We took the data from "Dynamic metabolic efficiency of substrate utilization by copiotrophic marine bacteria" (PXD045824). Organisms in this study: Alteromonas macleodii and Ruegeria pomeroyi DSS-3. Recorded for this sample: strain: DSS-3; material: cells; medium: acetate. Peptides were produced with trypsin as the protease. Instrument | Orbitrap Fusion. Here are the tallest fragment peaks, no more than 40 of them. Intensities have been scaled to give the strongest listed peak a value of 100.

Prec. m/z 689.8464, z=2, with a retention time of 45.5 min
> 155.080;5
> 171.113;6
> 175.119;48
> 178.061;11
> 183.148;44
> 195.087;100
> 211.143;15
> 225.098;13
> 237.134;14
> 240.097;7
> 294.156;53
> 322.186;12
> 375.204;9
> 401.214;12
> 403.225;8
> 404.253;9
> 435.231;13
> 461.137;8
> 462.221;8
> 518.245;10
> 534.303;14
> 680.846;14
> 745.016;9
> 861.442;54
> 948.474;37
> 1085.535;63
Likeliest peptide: GHVHSPTEVPYR (near certain, 99%)
Formula: C61H91N19O18
Theoretical neutral mass: 1377.6789 Da
Precursor error: -0.5 ppm
Share of listed intensity explained: 73%
Backbone bonds with an ion: 7 of 11
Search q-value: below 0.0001
Source protein: S-methyl-5'-thioadenosine phosphorylase (mtaP, Q5LNZ2)
Taxon: Ruegeria pomeroyi
Matched peaks: 175.119 = y1, 195.087 = b2, 225.098 = int. HS, 237.134 = int. HV, 294.156 = b3, 435.231 = y3, 518.245 = b5, 534.303 = y4, 680.846 = prec-H2O++, 861.442 = y7, 948.474 = y8, 1085.535 = y9